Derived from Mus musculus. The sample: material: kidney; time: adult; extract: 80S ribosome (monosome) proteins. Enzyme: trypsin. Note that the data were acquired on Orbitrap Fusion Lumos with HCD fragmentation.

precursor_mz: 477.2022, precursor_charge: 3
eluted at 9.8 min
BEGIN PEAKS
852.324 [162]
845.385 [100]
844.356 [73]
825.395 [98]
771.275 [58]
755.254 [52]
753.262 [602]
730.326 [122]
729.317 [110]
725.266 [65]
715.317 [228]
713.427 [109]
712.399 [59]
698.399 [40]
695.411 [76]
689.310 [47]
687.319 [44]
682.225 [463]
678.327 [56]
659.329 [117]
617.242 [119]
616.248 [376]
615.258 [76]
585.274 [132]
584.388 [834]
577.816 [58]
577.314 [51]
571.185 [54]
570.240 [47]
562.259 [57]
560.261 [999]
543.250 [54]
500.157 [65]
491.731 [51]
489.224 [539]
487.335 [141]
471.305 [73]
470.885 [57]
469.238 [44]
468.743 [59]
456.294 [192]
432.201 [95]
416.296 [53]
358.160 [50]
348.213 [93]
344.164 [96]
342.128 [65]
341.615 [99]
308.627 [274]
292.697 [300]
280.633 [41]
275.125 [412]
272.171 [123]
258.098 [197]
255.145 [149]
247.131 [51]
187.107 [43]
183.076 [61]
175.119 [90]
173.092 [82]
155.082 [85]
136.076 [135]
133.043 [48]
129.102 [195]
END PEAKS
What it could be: {"EASC(cam)HDAVAGC(cam)PR": "confident"}
Molecular formula: C55H88N20O21S2
Precursor error: -1.9 ppm
Backbone bonds with an ion: 9 of 12
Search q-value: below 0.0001
Source protein: Serine protease inhibitor Kazal-type 1 (Spink1, P09036)
Residues: 30-42
Matched peaks: y5 560.261, b7-H2O 753.262, y4 489.224, b6-H2O 682.225, b8-H2O 852.324, y2-NH3 255.145, y2 272.171, y6 659.329, y8 845.385, b6-H2O²⁺ 341.615, y3 432.201, y1 175.119, a2 173.092, y11²⁺ 615.258, int(SC(cam)HD) 500.157, b2-H2O 183.076, b7 771.275, y9²⁺ 491.731, C(cam) immonium 133.043, y5²⁺ 280.633
Probably co-isolated: HHPEDVEPALRK, charge 3, m/z 476.58; its peaks: b2 275.125, y3 416.296, y4 487.335, y5 584.388, b5 616.248, y6 713.427, b6 715.317, b7 844.356